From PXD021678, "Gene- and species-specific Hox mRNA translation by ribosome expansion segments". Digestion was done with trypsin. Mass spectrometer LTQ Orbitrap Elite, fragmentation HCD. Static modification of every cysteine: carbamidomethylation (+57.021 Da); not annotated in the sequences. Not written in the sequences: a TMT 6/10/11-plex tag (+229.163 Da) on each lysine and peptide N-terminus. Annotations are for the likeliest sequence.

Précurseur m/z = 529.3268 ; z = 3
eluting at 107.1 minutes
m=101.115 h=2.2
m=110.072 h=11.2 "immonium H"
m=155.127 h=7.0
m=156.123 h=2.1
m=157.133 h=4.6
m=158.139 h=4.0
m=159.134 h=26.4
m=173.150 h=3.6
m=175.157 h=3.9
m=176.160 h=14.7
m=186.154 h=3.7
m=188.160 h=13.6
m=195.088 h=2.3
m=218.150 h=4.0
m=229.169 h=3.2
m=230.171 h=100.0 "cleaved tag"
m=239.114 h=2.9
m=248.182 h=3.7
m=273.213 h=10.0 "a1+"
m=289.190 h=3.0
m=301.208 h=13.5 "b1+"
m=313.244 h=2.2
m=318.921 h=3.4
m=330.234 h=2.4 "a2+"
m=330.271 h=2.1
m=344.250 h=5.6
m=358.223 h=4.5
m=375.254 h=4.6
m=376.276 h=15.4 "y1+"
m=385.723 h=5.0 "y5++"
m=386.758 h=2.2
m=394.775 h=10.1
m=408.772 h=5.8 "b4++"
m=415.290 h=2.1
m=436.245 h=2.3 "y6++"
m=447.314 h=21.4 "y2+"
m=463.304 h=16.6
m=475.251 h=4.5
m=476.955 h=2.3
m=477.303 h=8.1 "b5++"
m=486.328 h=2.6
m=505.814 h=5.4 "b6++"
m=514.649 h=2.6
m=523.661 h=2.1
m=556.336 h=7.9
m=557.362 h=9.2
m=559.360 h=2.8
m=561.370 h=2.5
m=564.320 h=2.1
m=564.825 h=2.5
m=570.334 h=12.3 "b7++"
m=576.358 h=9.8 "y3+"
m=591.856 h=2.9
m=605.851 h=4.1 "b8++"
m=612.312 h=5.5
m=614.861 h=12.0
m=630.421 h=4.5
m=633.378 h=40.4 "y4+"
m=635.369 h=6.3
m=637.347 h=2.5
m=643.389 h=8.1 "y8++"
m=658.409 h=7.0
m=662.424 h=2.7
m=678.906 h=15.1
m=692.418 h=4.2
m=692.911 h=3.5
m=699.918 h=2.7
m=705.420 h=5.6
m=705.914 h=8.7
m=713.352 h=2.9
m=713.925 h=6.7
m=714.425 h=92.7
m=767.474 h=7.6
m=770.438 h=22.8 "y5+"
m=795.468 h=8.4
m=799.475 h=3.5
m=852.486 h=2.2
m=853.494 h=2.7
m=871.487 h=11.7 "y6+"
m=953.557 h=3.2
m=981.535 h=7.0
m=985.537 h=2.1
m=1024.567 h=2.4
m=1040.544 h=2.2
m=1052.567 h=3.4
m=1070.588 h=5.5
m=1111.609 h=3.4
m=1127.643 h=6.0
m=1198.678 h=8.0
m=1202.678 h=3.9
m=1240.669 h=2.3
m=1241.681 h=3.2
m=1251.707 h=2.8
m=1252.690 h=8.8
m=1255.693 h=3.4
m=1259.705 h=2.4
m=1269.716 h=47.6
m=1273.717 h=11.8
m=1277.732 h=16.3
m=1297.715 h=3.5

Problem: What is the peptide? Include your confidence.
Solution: AGKTHGEAK
Reliability: 99%

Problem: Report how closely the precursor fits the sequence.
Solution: Compared with the calculated m/z (529.3258), the error amounts to +1.9 ppm.

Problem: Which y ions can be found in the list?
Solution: y1, y2, y3, y4, y5, y6 and y8.

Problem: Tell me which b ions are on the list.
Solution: b1, b4, b5, b6, b7 and b8.